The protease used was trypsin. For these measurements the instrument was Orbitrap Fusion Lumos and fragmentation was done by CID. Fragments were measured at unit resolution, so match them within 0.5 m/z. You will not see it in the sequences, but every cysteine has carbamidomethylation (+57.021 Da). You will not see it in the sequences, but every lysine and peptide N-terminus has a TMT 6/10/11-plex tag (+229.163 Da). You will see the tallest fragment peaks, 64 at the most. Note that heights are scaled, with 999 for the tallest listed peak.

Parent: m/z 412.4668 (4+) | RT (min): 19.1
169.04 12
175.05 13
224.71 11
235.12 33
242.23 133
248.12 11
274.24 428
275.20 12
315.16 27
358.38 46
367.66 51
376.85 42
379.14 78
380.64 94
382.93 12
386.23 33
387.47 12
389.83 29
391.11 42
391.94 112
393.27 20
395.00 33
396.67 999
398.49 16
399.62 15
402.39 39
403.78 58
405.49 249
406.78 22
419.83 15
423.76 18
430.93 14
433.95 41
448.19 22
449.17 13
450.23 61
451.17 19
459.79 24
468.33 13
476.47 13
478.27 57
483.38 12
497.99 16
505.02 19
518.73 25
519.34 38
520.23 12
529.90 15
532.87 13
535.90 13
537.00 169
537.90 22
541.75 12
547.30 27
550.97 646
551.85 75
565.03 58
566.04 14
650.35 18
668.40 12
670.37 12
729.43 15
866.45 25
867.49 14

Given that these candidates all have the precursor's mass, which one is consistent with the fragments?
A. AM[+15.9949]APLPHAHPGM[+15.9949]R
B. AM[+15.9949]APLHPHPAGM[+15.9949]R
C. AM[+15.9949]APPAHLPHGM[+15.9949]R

B

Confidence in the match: 0.99
Ions assigned: y5++ at 274.24, y3+ at 379.14, y7++ at 391.11, b6++ at 433.95, b2+ at 448.19, y4+ at 450.23, y4+ 13C at 451.17, y8++ at 459.79, b3+ at 519.34, b3+ 13C at 520.23, y5+ at 547.30, b8++ at 550.97, y10++ at 565.03, b6+ at 866.45, b6+ 13C at 867.49